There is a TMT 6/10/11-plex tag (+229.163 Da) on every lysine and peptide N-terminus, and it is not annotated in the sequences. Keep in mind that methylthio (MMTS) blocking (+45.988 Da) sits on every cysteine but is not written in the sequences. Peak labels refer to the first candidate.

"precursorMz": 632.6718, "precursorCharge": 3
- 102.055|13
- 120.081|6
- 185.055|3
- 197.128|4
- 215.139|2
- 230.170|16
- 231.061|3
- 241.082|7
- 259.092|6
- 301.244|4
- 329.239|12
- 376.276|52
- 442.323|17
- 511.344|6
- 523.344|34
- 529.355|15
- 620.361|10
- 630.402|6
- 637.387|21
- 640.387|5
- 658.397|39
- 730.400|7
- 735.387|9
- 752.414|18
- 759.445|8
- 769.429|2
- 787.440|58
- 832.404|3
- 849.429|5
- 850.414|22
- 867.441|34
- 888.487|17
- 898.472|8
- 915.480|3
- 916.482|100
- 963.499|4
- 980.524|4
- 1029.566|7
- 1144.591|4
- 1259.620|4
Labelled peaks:
imm. E 102.055
imm. F 120.081
tag ion 230.170
int DD 231.061
int EE-H2O 241.082
int EE 259.092
a1+ 301.244
b1+ 329.239
y1+ 376.276
b2+ 442.323
b3-H2O+ 511.344
y2+ 523.344
b3+ 529.355
y3-NH3+ 620.361
a4+ 630.402
y3+ 637.387
b4-H2O+ 640.387
b4+ 658.397
y4-NH3+ 735.387
y4+ 752.414
a5+ 759.445
b5-H2O+ 769.429
b5+ 787.440
y5-H2O+ 849.429
y5-NH3+ 850.414
y5+ 867.441
a6+ 888.487
b6-H2O+ 898.472
b6+ 916.482
y6-NH3+ 963.499
y6+ 980.524
b7+ 1029.566
b8+ 1144.591
b9+ 1259.620
Putative peptide: VLSEEEIDDNFK
Assignment confidence: very high, 99%
Modified residues: only the fixed ones
Elemental formula: C78[13C]8H136N16[15N]2O29
Matched intensity: 96%
Cleavages seen: 11 of 11
Order taken from the database: none

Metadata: The sample comes from Mus musculus. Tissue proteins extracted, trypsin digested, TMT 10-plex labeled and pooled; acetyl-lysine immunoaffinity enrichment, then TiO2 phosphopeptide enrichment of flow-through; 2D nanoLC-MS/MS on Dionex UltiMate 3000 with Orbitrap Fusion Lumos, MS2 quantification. Experimental condition: strain: C57BL/6J; material: quadriceps muscle; extract: TiO2 phosphopeptide enrichment (acetyl-lysine flow-through); sex: male; mixed groups: young, aged, aged + Corylin, pooled reference. For digestion, trypsin was used. For these measurements the instrument was Orbitrap Fusion Lumos.